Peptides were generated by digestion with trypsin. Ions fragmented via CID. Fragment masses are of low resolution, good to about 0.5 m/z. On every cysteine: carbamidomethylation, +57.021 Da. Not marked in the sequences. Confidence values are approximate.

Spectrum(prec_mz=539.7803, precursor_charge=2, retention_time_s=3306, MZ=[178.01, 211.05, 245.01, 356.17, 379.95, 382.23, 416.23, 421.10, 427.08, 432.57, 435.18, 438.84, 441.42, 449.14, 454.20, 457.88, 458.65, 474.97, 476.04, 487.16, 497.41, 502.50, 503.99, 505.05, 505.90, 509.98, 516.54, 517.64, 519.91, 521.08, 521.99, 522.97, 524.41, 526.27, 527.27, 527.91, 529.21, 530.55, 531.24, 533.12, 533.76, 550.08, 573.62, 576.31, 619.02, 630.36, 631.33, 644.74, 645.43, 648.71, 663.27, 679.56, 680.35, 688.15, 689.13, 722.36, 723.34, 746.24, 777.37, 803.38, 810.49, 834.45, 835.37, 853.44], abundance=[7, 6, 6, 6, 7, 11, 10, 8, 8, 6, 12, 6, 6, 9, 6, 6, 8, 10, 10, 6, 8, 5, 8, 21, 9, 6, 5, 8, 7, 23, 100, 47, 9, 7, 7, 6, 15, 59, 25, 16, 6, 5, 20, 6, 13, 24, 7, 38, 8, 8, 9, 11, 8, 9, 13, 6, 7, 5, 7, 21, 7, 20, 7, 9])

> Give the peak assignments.
y3 (416.23), y4 (529.21), y5 (630.36), y6 (777.37), y7 (834.45), b2 (245.01), b4 (449.14), b6 (663.27), a4 (421.10), p-H2O++ (530.55), y5 M+1 (631.33), y7 M+1 (835.37)

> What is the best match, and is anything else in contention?
DEGFTLLQR (secure)

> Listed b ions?
b2, b4 and b6.

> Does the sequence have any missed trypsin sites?
Missed sites: 0.

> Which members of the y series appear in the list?
y3, y4, y5, y6 and y7.